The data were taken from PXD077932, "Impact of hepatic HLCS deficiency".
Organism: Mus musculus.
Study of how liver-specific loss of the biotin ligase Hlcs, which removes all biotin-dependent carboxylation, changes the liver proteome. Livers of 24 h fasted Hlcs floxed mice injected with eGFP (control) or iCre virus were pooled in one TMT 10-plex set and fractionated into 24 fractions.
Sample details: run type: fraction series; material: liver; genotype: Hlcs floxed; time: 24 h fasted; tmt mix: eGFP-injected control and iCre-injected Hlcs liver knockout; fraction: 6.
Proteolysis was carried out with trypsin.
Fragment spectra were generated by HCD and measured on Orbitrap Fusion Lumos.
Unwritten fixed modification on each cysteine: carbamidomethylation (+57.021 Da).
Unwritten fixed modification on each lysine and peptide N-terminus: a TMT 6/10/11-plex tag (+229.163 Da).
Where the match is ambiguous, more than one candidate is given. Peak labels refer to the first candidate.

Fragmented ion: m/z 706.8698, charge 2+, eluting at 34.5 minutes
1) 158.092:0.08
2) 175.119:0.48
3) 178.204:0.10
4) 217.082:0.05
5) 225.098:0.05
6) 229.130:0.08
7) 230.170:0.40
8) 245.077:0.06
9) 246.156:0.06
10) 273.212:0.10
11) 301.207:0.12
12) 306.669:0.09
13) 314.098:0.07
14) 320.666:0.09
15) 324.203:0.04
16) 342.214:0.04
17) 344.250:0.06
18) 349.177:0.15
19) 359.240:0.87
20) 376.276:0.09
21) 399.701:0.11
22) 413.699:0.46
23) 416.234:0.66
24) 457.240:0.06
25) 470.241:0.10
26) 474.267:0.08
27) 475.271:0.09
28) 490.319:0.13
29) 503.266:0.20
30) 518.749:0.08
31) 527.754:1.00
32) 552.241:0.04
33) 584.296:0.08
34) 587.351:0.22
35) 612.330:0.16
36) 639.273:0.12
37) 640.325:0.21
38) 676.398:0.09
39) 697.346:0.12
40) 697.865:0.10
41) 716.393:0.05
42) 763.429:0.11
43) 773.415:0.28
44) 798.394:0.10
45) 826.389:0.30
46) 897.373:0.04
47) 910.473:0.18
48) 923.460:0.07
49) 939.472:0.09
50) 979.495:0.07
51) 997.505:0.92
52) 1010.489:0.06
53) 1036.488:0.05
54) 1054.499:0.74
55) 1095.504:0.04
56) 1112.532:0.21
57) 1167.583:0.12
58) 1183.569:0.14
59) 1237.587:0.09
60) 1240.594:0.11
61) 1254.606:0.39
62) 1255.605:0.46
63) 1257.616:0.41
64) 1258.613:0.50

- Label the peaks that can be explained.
  158.09 y1-NH3
175.12 y1
225.10 int. SH
229.13 y2-NH3
230.17 tag ion
246.16 y2
273.21 a1
301.21 b1
342.21 y3-NH3
349.18 b5^2+
359.24 y3
413.70 b6^2+
416.23 b2
457.24 y4-NH3
470.24 b7^2+
474.27 y4
475.27 a3
503.27 b3
518.75 b8-H2O^2+
527.75 b8^2+
584.30 b9^2+
587.35 y5
612.33 a4
640.33 b4
697.35 b5
697.87 p-H2O^2+
716.39 y6
773.42 y7
798.39 a6
826.39 b6
910.47 y8
939.47 b7
979.50 y9-H2O
997.51 y9
1036.49 b8-H2O
1054.50 b8
1095.50 y10-NH3
1112.53 y10
1167.58 b9

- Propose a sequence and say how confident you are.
  ADSHGELDLAR
Certainty: 99%

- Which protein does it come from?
  Acyl-coenzyme A thioesterase 1 (Acot1, O55137), residues 54 to 64 (not unique: other genes encoding it, 5).

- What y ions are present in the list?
  y1, y2, y3, y4, y5, y6, y7, y8, y9 and y10.

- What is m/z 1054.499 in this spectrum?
  The m/z 1054.499 peak is b8, meaning the first 8 residues (ADSHGELD), charge 1+.

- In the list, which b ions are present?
  b1, b2, b3, b4, b5, b6, b7, b8 and b9.